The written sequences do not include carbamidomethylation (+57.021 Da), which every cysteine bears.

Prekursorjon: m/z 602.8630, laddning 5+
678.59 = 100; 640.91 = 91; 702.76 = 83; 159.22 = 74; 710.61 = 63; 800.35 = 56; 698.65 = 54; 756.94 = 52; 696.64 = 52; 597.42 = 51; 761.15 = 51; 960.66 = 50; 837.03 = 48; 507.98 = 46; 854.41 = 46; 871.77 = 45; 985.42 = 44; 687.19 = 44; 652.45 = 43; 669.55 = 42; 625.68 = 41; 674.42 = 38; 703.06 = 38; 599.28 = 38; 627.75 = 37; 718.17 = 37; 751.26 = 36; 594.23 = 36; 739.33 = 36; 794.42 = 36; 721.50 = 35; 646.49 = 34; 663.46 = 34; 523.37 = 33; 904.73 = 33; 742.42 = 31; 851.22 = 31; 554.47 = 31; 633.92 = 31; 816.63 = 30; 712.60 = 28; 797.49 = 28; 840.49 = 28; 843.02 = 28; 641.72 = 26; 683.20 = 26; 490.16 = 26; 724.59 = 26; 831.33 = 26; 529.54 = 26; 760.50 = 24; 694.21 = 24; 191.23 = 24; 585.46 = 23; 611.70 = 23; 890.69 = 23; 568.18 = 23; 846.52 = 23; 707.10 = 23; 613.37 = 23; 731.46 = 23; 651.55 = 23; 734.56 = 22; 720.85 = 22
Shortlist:
1. SVNPSQEYWSMAHKDHKMDTDTSCR: high
Modified residues: only the fixed ones
Theoretical neutral mass: 3009.2804 Da
Error: -0.6 ppm
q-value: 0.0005
From protein: IQ motif and SEC7 domain-containing protein 1 isoform X1 (IQSEC1, A0ABM5FK67)
Location: 478-502
Taxon: Pogona vitticeps
Order not fixed by the main ion series: S1-Q6, A12-K14, D15-K17, T20-D21, T22-R25
Peak identities:
ion	m/z
y16+++	640.91
y17+++	702.76
immonium W	159.22
y19+++	800.35
y16++	960.66
y7+	854.41
y8+	985.42
prec-H2O^5	599.28
y6+	739.33
y4+	523.37
b7+	742.42
y14++	851.22
y11++	683.20
y15+++	611.70
y14+++	568.18
b6+	613.37

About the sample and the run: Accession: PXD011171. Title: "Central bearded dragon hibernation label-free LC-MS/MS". The sample was obtained from Pogona vitticeps. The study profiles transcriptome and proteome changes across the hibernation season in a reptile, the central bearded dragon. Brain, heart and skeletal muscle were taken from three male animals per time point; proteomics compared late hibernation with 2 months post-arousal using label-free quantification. Proteolytic enzyme: trypsin. Note that the instrument was Orbitrap Fusion Lumos. Expect fragment mass errors of up to 0.5 m/z.